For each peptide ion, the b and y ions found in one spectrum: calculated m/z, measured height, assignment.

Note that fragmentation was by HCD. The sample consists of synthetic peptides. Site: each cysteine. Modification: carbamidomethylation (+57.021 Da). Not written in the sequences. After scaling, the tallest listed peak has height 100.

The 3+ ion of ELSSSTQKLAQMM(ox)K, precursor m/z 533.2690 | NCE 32
(147.11,46) y1
(243.13,20) b2
(294.15,27) y2
(425.19,30) y3
(433.24,13) y7++
(497.26,9) y8++
(547.79,27) y9++
(553.25,26) y4
(591.30,61) y10++
(624.28,49) y5
(634.82,53) y11++
(678.34,100) y12++
(726.35,6) b13++
(737.37,43) y6
(865.46,31) y7
(993.52,9) y8

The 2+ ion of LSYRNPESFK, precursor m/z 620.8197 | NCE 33
(147.11,100) y1
(201.12,17) b2
(294.18,46) y2
(317.67,3) b5++
(381.21,59) y3
(430.72,9) b7++
(474.23,12) b8++
(510.26,4) y4
(520.29,18) b4
(520.76,16) y8++
(564.28,23) y9++
(607.31,21) y5
(634.33,43) b5
(721.35,10) y6
(731.38,6) b6
(860.43,92) b7
(877.45,7) y7
(947.46,90) b8
(1040.52,17) y8
(1094.53,59) b9
(1127.55,26) y9

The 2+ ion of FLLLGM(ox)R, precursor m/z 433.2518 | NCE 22
(261.16,56) b2
(303.18,9) y5++
(359.72,2) y6++
(374.24,18) b3
(379.18,29) y3
(487.33,2) b4
(492.26,40) y4
(605.34,100) y5
(718.43,8) y6

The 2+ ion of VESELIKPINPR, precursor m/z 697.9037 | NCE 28
(175.12,13) y1
(229.12,26) b2
(272.17,9) y2
(316.15,9) b3
(386.21,8) y3
(445.19,17) b4
(475.81,9) y8++
(499.30,4) y4
(558.28,33) b5
(583.85,49) y10++
(596.35,100) y5
(648.37,15) y11++
(671.36,12) b6
(724.45,74) y6
(837.53,42) y7
(950.61,17) y8
(1079.66,6) y9
(1166.69,17) y10

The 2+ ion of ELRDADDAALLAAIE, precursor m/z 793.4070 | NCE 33
(148.06,13) y1
(243.13,3) b2
(261.14,34) y2
(332.18,3) y3
(399.24,2) b3
(403.22,3) y4
(408.18,1) b7++
(443.70,17) b8++
(479.22,62) b9++
(535.76,89) b10++
(585.30,1) b5
(592.30,41) b11++
(627.82,12) b12++
(663.34,2) b13++
(700.33,7) b6
(815.35,11) b7
(886.39,10) b8
(957.43,92) b9
(1070.51,100) b10
(1183.60,16) b11
(1254.63,16) b12
(1325.67,32) b13

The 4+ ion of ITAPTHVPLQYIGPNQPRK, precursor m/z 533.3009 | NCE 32
(147.11,2) y1
(215.14,27) b2
(311.17,5) b6++
(370.21,15) y6++
(398.72,37) y7++
(400.27,11) y3
(455.27,12) y8++
(470.93,3) y12+++
(528.33,2) y4
(536.80,9) y9++
(549.64,3) y14+++
(600.83,6) y10++
(615.68,20) y16+++
(621.34,3) b6
(639.35,10) y17+++
(642.37,7) y5
(673.04,6) y18+++
(705.90,29) y12++
(720.40,2) b7
(739.42,32) y6
(755.43,9) y13++
(796.44,100) y7
(817.46,2) b8
(823.96,2) y14++
(909.53,26) y8
(923.01,6) y16++
(1072.59,18) y9
(1313.73,2) y11
(1410.79,10) y12

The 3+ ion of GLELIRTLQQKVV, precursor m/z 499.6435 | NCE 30
(118.09,28) y1
(171.11,59) b2
(217.15,14) y2
(300.16,21) b3
(345.25,10) y3
(413.24,8) b4
(486.30,13) y8++
(542.85,36) y9++
(599.39,48) y10++
(601.37,6) y5
(663.91,100) y11++
(690.42,6) b12++